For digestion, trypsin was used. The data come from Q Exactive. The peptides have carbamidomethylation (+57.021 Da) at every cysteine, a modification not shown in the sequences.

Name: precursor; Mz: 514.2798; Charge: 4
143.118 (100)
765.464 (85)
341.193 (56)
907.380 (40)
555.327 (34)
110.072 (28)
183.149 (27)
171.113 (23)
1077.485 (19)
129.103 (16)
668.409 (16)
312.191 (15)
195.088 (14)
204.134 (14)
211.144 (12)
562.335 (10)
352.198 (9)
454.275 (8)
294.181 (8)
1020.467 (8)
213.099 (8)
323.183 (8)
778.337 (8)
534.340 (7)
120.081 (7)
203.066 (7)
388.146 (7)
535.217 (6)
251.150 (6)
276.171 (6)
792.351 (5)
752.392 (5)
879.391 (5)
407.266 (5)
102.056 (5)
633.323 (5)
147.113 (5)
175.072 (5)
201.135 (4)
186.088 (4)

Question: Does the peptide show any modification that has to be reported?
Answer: Nope.

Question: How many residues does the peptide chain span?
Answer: 19 residues.

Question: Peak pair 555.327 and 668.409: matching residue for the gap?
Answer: The observed gap, 113.082, agrees with the residue mass of leucine or isoleucine (L/I), 113.084.

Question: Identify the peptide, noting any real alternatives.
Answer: AVDSGQFKDEIVPITIHGK - 99%

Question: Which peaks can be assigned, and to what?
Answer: 102.06 -> imm(E) | 110.07 -> imm(H) | 120.08 -> imm(F) | 129.10 -> y1-H2O | 143.12 -> a2 | 147.11 -> y1 | 171.11 -> b2 | 175.07 -> int(DS-CO) | 183.15 -> int(PI-CO) | 186.09 -> int(GQ) | 195.09 -> int(HG) | 203.07 -> int(DS) | 204.13 -> y2 | 211.14 -> int(PI) | 251.15 -> int(IH) | 276.17 -> int(FK) | 294.18 -> int(PIT-H2O) | 312.19 -> int(PIT) | 323.18 -> y3-H2O | 341.19 -> y3 | 352.20 -> int(TIH) | 388.15 -> int(DSGQ) | 454.28 -> y4 | 555.33 -> y5 | 562.34 -> int(PITIH) | 668.41 -> y6 | 765.46 -> y7 | 1077.49 -> b10

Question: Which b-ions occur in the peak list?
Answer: b2 and b10.

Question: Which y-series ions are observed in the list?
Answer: y1, y2, y3, y4, y5, y6 and y7.

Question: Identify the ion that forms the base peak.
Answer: The peak at m/z 143.118 is a2: the first 2 residues (AV), charge 1+, minus CO.

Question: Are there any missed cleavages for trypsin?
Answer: No cut occurred after K8, so the count is 1.